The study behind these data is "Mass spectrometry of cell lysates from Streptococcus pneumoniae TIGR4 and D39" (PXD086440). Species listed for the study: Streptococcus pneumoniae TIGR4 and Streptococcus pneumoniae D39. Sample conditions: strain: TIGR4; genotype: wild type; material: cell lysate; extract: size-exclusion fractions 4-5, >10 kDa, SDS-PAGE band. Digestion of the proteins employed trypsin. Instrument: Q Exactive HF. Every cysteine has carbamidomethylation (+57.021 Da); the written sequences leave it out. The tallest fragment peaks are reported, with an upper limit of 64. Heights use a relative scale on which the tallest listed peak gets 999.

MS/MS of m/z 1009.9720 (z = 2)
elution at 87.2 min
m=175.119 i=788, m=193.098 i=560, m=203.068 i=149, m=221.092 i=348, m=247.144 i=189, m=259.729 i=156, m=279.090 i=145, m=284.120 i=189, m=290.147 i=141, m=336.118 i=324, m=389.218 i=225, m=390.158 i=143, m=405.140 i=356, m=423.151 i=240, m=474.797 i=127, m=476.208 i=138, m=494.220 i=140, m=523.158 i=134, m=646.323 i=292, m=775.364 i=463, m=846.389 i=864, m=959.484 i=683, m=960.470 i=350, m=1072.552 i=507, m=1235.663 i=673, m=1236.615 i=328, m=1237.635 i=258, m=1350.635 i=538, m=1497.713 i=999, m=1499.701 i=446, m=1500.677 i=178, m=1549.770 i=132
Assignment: GYDSVFDYLLAEQEVDR (near certain)
Theoretical neutral mass: 2017.9269 Da; Precursor error: +1.3 ppm; Explained intensity: 68%; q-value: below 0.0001; Protein match: Oligoendopeptidase F, putative (SPD_1571, A0A0H2ZPT7); Organism: Streptococcus pneumoniae; Observed mass: 2017.929 Da; Order not fixed by the main ion series: G1-Y2, D7-Y8, Q13-E14
Peak labels:
* 175.119 = y1
* 193.098 = a2
* 203.068 = internal DS
* 221.092 = b2
* 247.144 = internal VF
* 290.147 = y2
* 336.118 = b3
* 389.218 = y3
* 405.140 = b4-H2O
* 423.151 = b4
* 646.323 = y5
* 775.364 = y6
* 846.389 = y7
* 959.484 = y8
* 1072.552 = y9
* 1350.635 = y11
* 1497.713 = y12